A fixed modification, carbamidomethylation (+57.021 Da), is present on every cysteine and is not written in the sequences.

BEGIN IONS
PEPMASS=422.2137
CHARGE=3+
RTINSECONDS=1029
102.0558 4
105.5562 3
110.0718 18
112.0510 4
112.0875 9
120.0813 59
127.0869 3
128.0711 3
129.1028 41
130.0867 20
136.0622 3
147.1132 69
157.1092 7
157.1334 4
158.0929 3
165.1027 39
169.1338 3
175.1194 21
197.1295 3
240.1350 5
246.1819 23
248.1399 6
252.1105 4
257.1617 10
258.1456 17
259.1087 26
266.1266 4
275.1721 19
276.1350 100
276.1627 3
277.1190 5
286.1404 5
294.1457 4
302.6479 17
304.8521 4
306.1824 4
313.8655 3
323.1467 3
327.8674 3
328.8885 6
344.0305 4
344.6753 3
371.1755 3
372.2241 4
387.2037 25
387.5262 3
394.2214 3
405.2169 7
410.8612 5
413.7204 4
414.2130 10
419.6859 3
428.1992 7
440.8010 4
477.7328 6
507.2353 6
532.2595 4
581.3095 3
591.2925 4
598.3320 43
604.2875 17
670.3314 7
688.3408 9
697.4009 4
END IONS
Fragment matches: 175.1194 y1 +R | 507.2353 y4 +CAT | 604.2875 y5 +P | 302.6479 y5^2 | 371.1755 y6^2 +H | 428.1992 y7^2 +N | 477.7328 y8^2 +V | 157.1092 y1-H2O | 158.0929 y1-NH3 | 165.1027 y3-H2O^2 | 419.6859 y7-NH3^2 | 294.1457 b3-NH3 | 110.0718 imm(H) | 112.0875 imm(R-NH3)
Proposed peptides: {"NPVVNHPCATR": "firm"}
Mods: only the fixed ones; Monoisotopic mass: 1263.6142 Da; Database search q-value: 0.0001; Protein: Isoform 2 of Protein diaphanous homolog 2 (DIAPH2, O60879-2); Protein positions: 1079-1089; Species: Homo sapiens

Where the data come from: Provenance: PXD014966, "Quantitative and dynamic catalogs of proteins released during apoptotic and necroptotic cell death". Derived from Homo sapiens. Conditions of this sample: time: 3 h; method: label-free. Digest: trypsin. Fragment ions were generated by HCD.